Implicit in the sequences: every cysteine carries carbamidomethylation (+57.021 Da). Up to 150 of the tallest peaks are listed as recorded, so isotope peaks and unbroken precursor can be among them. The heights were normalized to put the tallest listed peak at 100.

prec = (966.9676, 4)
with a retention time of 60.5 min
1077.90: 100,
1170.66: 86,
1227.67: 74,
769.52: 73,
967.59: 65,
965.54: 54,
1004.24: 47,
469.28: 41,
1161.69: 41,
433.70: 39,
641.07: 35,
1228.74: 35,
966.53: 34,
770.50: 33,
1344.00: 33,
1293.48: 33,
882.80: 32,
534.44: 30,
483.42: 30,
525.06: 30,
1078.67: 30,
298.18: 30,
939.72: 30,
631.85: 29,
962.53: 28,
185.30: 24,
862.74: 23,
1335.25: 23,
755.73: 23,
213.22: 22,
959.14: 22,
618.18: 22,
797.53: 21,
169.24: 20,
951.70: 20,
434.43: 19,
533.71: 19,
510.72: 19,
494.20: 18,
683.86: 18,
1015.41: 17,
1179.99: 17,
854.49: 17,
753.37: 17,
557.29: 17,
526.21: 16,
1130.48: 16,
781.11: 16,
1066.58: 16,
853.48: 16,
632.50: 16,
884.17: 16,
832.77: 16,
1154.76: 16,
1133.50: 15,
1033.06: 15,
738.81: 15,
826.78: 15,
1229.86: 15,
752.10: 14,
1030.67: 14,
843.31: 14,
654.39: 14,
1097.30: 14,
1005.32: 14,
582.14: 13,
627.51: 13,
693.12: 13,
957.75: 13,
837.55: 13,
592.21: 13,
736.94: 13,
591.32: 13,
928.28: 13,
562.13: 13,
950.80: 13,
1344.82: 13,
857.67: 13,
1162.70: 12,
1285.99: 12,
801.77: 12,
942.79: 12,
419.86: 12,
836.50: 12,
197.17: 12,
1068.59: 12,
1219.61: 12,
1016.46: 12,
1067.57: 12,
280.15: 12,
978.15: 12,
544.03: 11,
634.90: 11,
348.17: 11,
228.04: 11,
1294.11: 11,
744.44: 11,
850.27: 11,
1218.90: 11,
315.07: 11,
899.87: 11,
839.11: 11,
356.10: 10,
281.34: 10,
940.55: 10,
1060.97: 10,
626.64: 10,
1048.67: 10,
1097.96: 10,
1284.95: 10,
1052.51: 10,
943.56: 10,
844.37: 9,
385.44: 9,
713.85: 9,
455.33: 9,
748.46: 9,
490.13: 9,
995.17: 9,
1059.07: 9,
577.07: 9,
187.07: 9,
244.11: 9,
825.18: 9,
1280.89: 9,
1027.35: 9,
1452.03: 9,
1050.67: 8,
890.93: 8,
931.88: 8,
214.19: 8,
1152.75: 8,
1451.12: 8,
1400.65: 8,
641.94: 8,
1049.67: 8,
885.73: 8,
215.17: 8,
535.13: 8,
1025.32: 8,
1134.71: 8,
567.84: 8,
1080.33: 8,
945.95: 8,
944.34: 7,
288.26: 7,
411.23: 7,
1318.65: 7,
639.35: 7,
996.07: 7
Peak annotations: y8 (843.31), y10 +GD (1015.41), y11 +D (1130.48), y18(2+) (939.72), y19(2+) +E (1004.24), y20(2+) +F (1077.90), y23(2+) +DGQ (1227.67), y24(2+) +M (1293.48), y25(2+) +T (1344.00), b2 +VI (213.22), b4 +NK (455.33), b7 +ADQ (769.52), b7(2+) (385.44), b8(2+) +P (433.70), b9(2+) +V (483.42), b10 +T (1066.58), b12(2+) +LT (641.07), b20(2+) (1080.33), b24(2+) (1318.65), b7+i (770.50), y8+i (844.37), y10+i (1016.46), b10+i (1067.57)
Possible identities:
1) VINKADQPVTLTMDGQFENGLVQHVDGDQGHSASEK [99%]
Mods: none; Formula: C163H258N48O59S; Precursor mass error: +0.7 ppm; Cleavages seen: 17 of 35; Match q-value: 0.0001; Measured neutral mass: 3863.841 Da

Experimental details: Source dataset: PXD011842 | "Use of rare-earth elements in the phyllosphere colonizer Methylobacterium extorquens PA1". Sampled organism(s): Methylorubrum extorquens PA1. The sample: strain: PA1; material: bacterial cells; setting: in planta (Arabidopsis thaliana phyllosphere). Proteins were digested with trypsin. Instrument = Orbitrap Fusion; fragmentation = HCD. MS2 resolution: low (0.5 m/z tolerance).